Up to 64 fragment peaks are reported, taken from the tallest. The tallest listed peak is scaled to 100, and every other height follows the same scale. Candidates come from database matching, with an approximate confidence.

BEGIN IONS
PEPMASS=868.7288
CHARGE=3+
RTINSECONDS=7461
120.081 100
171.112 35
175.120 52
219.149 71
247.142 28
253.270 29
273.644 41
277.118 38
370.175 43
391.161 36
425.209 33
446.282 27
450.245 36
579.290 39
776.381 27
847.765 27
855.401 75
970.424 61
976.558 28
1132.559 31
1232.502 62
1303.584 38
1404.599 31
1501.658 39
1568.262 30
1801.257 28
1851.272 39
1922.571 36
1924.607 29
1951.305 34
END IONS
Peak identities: 175.12: y1 +R | 450.25: y3 +FQ | 579.29: y4 +E | 855.40: y6 +FE | 970.42: y7 +D | 1232.50: y9 +FD | 1303.58: y10 +A | 1404.60: y11 +T | 1501.66: y12 +P | 247.14: b2 +VF | 219.15: a2 | 277.12: int FE | 391.16: int FEN | 120.08: F immonium
Best hit: VFENLPNTGMPTAFDDFEEFQR (confidence 90%)
Monoisotopic mass: 2603.1639 Da; Share of listed intensity explained: 58%; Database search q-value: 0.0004; Protein: Glutamate--cysteine ligase (gshA, D4GZN2); Position in protein: 186-207; Protein's organism: Haloferax volcanii; Precursor neutral mass: 2603.165 Da; Order taken from the database: V1-F2, E3-M10, F14-D15, F17-E18, F20-Q21

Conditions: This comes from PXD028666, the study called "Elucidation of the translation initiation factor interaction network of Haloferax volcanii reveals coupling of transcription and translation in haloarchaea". The specimen is from Haloferax volcanii. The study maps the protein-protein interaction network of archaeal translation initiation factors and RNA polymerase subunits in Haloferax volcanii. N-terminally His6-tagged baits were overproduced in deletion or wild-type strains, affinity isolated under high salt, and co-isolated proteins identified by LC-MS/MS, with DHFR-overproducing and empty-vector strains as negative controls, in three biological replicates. Enzyme: trypsin. Acquired on LTQ Orbitrap Velos with HCD.